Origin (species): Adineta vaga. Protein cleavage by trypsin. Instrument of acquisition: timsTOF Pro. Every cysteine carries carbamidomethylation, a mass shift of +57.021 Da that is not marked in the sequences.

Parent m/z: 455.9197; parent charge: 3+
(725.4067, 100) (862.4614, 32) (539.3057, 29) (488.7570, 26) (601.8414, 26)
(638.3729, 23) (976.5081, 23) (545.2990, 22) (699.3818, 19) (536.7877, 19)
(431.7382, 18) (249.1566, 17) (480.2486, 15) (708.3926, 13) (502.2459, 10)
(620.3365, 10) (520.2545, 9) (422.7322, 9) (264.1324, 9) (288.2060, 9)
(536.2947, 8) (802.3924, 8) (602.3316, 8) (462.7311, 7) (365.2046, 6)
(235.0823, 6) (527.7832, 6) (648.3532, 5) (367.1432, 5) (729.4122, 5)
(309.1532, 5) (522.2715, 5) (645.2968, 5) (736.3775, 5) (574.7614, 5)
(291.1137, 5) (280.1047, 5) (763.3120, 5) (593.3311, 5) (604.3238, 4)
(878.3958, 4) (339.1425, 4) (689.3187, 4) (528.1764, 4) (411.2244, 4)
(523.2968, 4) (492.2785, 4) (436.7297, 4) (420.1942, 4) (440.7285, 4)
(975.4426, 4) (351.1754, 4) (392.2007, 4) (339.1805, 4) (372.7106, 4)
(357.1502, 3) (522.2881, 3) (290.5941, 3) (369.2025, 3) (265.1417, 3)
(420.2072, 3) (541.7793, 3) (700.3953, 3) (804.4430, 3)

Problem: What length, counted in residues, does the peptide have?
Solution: Peptide length = 11 residues.

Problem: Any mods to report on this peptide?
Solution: No, nothing to report.

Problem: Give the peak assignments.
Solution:
y2	288.2060
y4	539.3057
y5	638.3729
y6	725.4067
y7	862.4614
y7++	431.7382
y8	976.5081
y8++	488.7570
y9++	545.2990
y10++	601.8414
y7-H2O++	422.7322
y8-NH3++	480.2486
y9-H2O++	536.2947
y9-NH3++	536.7877
y10-NH3++	593.3311
b8-NH3++	462.7311
a2	249.1566
int. NHS	339.1425
int. VNH	351.1754

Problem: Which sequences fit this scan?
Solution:
* YIINHSVNHLR	0.90
* YILNHSVNHLR	0.10

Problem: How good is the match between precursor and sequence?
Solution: Theoretical m/z = 455.9177, thus error = +4.4 ppm.